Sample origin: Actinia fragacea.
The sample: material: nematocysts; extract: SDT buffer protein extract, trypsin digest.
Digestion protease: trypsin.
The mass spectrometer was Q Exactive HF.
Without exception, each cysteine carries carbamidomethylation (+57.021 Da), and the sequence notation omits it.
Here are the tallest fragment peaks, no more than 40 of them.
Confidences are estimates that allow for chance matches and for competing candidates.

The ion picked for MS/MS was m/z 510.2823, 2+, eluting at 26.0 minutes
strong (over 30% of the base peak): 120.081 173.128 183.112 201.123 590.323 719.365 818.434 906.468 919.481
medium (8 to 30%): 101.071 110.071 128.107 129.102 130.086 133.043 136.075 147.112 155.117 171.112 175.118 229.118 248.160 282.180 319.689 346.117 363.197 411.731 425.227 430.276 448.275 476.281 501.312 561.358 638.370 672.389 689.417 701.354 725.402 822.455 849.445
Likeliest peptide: LGCQITVTK
Confidence: almost certain, 99%
Not ruled out: -
Theoretical neutral mass: 1018.5481 Da; Precursor error: +1.9 ppm; Share of listed intensity explained: 21%; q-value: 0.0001; Residues the ladder does not order: T6-V7
Marked peaks:
  906.47 y8
  133.04 immonium C(cam)
  448.28 y4
  129.10 y1-H2O
  248.16 y2
  561.36 y5
  147.11 y1
  689.42 y6
  171.11 b2
  101.07 immonium Q
  672.39 y6-NH3
  849.45 y7
  130.09 y1-NH3
  425.23 y7 2+